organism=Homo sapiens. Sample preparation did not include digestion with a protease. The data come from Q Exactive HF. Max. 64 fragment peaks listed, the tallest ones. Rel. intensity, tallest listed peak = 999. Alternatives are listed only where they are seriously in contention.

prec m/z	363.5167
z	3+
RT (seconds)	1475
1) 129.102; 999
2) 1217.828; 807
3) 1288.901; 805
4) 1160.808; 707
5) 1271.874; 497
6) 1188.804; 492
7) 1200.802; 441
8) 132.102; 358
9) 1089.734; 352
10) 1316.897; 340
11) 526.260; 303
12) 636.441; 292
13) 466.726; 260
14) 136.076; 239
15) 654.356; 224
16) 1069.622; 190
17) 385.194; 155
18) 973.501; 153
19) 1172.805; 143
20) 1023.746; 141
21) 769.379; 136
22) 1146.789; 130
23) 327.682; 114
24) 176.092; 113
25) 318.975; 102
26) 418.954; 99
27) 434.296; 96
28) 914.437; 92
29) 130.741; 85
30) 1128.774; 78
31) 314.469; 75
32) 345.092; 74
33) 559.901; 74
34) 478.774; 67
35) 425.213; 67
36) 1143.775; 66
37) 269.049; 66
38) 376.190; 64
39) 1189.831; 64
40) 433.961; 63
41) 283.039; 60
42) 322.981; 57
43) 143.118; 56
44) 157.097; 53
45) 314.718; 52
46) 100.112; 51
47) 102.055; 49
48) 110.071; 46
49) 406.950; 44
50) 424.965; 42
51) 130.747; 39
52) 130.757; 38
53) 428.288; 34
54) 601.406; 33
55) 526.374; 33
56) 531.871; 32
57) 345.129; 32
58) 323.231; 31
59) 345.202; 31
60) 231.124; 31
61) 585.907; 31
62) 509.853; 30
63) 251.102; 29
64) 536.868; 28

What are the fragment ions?
129.102 -> a2; 136.076 -> imm Y; 157.097 -> b2; 327.682 -> y5++; 385.194 -> y6++; 425.213 -> y3; 466.726 -> y7++; 526.260 -> y4; 654.356 -> y5; 769.379 -> y6; 914.437 -> y7-H2O

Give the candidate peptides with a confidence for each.
GVYDKTSRY
Assignment confidence: 0.98
Other candidates: nothing close

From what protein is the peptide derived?
BBSome complex member BBS2 (BBS2, Q9BXC9), residues 227 to 235.

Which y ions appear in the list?
y3, y4, y5, y6 and y7.

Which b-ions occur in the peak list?
b2.